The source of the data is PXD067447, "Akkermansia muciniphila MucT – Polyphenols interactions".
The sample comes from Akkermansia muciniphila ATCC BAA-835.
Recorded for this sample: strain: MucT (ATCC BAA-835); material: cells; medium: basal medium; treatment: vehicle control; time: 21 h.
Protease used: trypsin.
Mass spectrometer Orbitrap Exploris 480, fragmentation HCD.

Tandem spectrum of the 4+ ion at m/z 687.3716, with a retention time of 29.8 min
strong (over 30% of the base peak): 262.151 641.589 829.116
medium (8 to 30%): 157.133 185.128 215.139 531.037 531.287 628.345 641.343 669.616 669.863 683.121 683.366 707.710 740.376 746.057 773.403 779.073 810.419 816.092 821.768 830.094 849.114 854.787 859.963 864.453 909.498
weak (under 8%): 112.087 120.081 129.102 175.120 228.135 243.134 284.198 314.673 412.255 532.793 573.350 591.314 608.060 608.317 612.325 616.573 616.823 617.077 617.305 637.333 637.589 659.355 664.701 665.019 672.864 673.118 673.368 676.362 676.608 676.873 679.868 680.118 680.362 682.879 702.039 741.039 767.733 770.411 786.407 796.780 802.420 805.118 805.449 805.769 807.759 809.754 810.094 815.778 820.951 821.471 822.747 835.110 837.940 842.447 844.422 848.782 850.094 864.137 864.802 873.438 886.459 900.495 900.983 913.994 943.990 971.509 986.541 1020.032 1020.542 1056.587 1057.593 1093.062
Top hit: ALVQVDEASRSQLREFGLLTRDSR (0.90)
Elemental formula: C116H196N38O39 | Backbone bonds with an ion: 11 of 23 | From protein: Small ribosomal subunit protein uS9 (rpsI, B2URH5) | Organism: Akkermansia muciniphila | Order not fixed by the main ion series: A8-E15, F16-G17, L18-D22
Annotated peaks: {"829.116": "b22+++", "262.151": "y2", "641.589": "y22++++ 13C", "854.787": "y22+++", "157.133": "a2", "821.768": "y21+++", "185.128": "b2", "641.343": "y22++++", "707.710": "y18+++", "683.366": "p-NH3++++ 13C", "683.121": "p-NH3++++", "669.863": "y23++++ 13C", "779.073": "y20+++", "669.616": "y23++++", "215.139": "int. LT", "746.057": "y19+++", "228.135": "int. VQ", "616.823": "y21++++ 13C", "682.879": "p-H2O++++", "120.081": "immonium F", "284.198": "b3", "664.701": "y17+++", "617.077": "y21++++ 13C2", "412.255": "b4", "900.495": "y8-NH3", "617.305": "y5-NH3", "616.573": "y21++++", "175.120": "y1", "532.793": "y9++", "943.990": "b17++", "112.087": "immonium R-NH3"}
Likely interfering peptide: EIVSYNRLVLSGTPIENR (3+, m/z 687.38): b2 243.134, y4 531.287, y5 628.345, y7 786.407, y8 873.438